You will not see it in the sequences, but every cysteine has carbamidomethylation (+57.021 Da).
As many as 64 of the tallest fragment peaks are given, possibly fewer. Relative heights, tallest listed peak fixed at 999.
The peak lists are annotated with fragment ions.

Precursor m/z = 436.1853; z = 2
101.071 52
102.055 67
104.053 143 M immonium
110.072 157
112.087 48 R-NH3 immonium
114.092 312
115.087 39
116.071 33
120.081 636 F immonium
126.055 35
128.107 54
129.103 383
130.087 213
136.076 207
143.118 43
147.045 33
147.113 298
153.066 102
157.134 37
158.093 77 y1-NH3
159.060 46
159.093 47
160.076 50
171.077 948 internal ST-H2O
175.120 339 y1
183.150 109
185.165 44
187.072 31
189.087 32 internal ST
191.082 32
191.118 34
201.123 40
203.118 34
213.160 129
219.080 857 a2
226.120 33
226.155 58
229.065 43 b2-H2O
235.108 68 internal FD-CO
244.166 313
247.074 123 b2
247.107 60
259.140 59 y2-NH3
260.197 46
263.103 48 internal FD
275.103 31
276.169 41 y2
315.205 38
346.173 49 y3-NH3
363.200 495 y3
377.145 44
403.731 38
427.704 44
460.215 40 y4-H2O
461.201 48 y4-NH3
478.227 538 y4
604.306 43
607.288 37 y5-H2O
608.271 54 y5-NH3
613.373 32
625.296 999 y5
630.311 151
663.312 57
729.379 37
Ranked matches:
1) DMFDSTR - fairly high
Modifications: none
Calculated monoisotopic mass: 870.3542 Da
Matched intensity: 61%
Bonds covered: 5 of 6
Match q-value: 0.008
Measured neutral mass: 870.356 Da

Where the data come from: Taxon: Bombyx mori. The sample: material: whole animal; time: pupa, day 3 post-pupation; stage: pupa. Digestion was done with trypsin. Instrument used: Orbitrap Exploris 480. Fragmentation used: HCD.